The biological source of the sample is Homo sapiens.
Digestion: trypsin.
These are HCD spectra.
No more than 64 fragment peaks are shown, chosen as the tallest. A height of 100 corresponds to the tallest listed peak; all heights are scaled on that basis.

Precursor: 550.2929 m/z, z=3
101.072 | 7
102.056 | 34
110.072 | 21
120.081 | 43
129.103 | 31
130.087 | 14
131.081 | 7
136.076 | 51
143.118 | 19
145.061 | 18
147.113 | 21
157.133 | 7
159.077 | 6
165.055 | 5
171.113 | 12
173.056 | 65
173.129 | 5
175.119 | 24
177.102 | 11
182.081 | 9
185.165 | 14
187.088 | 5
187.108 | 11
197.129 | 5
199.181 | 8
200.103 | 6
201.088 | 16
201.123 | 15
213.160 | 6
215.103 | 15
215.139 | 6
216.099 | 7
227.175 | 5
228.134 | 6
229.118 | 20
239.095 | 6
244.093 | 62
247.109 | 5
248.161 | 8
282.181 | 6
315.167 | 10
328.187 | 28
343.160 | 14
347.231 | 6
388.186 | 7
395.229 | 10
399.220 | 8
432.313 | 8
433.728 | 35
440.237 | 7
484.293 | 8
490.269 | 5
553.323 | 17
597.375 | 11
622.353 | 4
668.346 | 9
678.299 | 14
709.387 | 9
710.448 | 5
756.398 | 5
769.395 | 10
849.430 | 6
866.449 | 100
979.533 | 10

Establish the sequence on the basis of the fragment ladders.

Charge 3+ and m/z 550.2929 put the neutral mass of the precursor at 1647.857 Da.

y series, C-terminal end first, starting from the mass of water plus a proton (19.018):
y1 175.119: +156.101 = R
y3 440.237: +265.118 = possibly H + Q
y4 553.323: +113.086 = L/I
y5 668.346: +115.023 = D
y6 769.395: +101.049 = T
y7 866.449: +97.054 = P
y8 979.533: +113.084 = L/I
From the final y ion to the full peptide (MH+): 669.33 = unidentified residues

b ladder (N-terminus first), start = proton (1.007):
b ion 173.056: +172.049 = possibly D + G
b ion 244.093: +71.037 = A
b ion 343.160: +99.067 = V

Between the cleavages of b 343.160 and y 979.533, by the precursor mass: 327.18 = unidentified residues

What the steps support is {172.049}AV{327.18}LPTDL{265.118}R; they leave the rest open. Mass does not tell L from I, so L stands for either.

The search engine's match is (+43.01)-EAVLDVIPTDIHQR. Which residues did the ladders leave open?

(+43.01)-E weighs 172.048, for the gap of 172.049.
LDV weighs 327.179, for the gap of 327.18.
HQ weighs 265.117, for the gap of 265.118.
The whole peptide comes to 1647.858 Da, against 1647.857 measured.

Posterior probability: 99%
Peak annotations: {"101.072": "Imm-Q", "102.056": "Imm-E", "110.072": "Imm-H", "143.118": "int(AV-CO)", "145.061": "a1", "171.113": "int(AV)", "173.056": "b1", "175.119": "y1", "185.165": "int(VL-CO)", "187.108": "int(DV-CO)", "201.123": "int(LD-CO)", "213.160": "int(VL)", "215.103": "int(DV)", "216.099": "a2", "229.118": "int(LD)", "244.093": "b2", "315.167": "a3", "328.187": "int(VLD)", "343.160": "b3", "433.728": "y7²⁺", "440.237": "y3", "490.269": "y8²⁺", "553.323": "y4", "668.346": "y5", "769.395": "y6", "849.430": "y7-NH3", "866.449": "y7", "979.533": "y8"}